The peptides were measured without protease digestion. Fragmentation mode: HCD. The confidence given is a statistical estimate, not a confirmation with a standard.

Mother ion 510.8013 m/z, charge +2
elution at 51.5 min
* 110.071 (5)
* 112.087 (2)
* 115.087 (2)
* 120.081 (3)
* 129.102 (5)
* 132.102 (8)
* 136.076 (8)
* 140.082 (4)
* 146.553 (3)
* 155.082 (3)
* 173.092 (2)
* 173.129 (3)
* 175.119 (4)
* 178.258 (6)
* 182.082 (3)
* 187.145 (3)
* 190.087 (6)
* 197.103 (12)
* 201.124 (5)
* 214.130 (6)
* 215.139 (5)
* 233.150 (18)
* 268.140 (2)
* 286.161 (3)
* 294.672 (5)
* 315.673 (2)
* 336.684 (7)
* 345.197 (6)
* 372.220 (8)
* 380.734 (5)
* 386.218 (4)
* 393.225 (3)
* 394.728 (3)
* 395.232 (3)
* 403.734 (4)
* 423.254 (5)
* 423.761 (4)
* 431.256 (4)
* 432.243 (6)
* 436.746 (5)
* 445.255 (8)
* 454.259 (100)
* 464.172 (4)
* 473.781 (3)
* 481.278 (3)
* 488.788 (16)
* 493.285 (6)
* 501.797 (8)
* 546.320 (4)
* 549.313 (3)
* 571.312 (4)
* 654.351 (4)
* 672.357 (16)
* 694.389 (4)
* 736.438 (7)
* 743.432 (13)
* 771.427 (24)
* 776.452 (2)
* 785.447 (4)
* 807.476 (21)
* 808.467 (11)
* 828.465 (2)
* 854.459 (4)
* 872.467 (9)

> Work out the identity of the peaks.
{"y1": 132.102, "y2": 233.150, "y6": 736.438, "y7": 807.476, "b2": 214.130, "b5++": 294.672, "b6++": 345.197, "b7++": 394.728, "b8++": 445.255, "y2-H2O": 215.139, "y7-H2O++": 395.232, "y8-NH3++": 473.781, "b2-NH3": 197.103, "b3-NH3": 268.140, "b5-NH3": 571.312, "b5-NH3++": 286.161, "b6-NH3": 672.357, "b6-NH3++": 336.684, "b7-NH3": 771.427, "b7-NH3++": 386.218, "b8-NH3": 872.467, "b8-NH3++": 436.746, "precursor-H2O++": 501.797, "TV-CO internal": 173.129, "TV internal": 201.124, "Imm-R-NH3": 112.087, "Imm-F": 120.081}

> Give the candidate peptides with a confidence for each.
GRAFRTVTL, 0.99

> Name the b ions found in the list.
b2, b5, b6, b7 and b8.

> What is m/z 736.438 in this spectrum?
The peak at m/z 736.438 is the ion y6, which here means the last 6 residues (FRTVTL), charge 1+.

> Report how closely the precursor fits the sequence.
The theoretical value, m/z 510.8011, yields a relative error of +0.4 ppm.